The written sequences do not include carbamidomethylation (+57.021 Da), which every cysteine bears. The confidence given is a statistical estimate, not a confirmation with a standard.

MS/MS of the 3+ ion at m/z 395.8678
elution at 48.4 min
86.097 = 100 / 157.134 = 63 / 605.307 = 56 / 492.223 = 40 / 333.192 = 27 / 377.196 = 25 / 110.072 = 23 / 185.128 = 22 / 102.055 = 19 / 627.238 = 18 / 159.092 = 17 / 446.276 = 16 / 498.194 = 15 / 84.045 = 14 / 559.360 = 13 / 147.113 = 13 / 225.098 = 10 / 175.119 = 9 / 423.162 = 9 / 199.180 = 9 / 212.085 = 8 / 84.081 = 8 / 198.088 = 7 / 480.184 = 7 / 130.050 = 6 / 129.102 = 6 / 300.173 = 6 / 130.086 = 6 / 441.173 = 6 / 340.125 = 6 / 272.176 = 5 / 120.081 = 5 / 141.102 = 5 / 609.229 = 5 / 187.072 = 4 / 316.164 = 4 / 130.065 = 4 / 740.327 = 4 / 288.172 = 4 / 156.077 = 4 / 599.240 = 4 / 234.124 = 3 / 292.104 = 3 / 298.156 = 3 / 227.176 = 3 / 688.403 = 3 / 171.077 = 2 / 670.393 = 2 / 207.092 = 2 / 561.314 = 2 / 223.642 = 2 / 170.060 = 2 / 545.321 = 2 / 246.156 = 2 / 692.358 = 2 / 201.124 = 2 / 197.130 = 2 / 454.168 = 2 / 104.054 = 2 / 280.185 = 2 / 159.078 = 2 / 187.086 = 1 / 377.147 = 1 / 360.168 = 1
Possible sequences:
1) HSDTGELLWK (99%)
Molecular formula: C53H80N14O17
Calculated mass: 1184.5826 Da
Precursor error: -0.9 ppm
Matched intensity: 58%
Bonds covered: 8 of 9
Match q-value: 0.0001
Marked peaks:
86.097 = 100 (L/I immonium) / 157.134 = 63 (?) / 605.307 = 56 (?) / 492.223 = 40 (?) / 333.192 = 27 (y2) / 377.196 = 25 (?) / 110.072 = 23 (H immonium) / 185.128 = 22 (?) / 102.055 = 19 (E immonium) / 627.238 = 18 (b6) / 159.092 = 17 (W immonium) / 446.276 = 16 (y3) / 498.194 = 15 (b5) / 84.045 = 14 (E-H2O immonium) / 559.360 = 13 (y4) / 147.113 = 13 (y1) / 225.098 = 10 (b2) / 175.119 = 9 (?) / 423.162 = 9 (b4-H2O) / 199.180 = 9 (internal-LL-CO) / 212.085 = 8 (b4-H2O++) / 84.081 = 8 (K-NH3 immonium) / 198.088 = 7 (?) / 480.184 = 7 (b5-H2O) / 130.050 = 6 (?) / 129.102 = 6 (y1-H2O) / 300.173 = 6 (internal-LW) / 130.086 = 6 (y1-NH3) / 441.173 = 6 (b4) / 340.125 = 6 (b3) / 272.176 = 5 (internal-LW-CO) / 120.081 = 5 (?) / 141.102 = 5 (?) / 609.229 = 5 (b6-H2O) / 187.072 = 4 (internal-GE) / 316.164 = 4 (y2-NH3) / 130.065 = 4 (?) / 740.327 = 4 (b7) / 288.172 = 4 (?) / 156.077 = 4 (?) / 599.240 = 4 (a6) / 234.124 = 3 (?) / 292.104 = 3 (?) / 298.156 = 3 (?) / 227.176 = 3 (internal-LL) / 688.403 = 3 (y5) / 171.077 = 2 (?) / 670.393 = 2 (y5-H2O) / 207.092 = 2 (?) / 561.314 = 2 (?) / 223.642 = 2 (y3++) / 170.060 = 2 (?) / 545.321 = 2 (?) / 246.156 = 2 (?) / 692.358 = 2 (?) / 201.124 = 2 (?) / 197.130 = 2 (?) / 454.168 = 2 (?) / 104.054 = 2 (?) / 280.185 = 2 (y4++) / 159.078 = 2 (internal-TG) / 187.086 = 1 (?) / 377.147 = 1 (?) / 360.168 = 1 (?)

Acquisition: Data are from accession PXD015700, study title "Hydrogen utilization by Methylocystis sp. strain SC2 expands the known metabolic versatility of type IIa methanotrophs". Organism(s): Methylocystis hydrogenophila. Digest: trypsin. Source instrument: Q Exactive.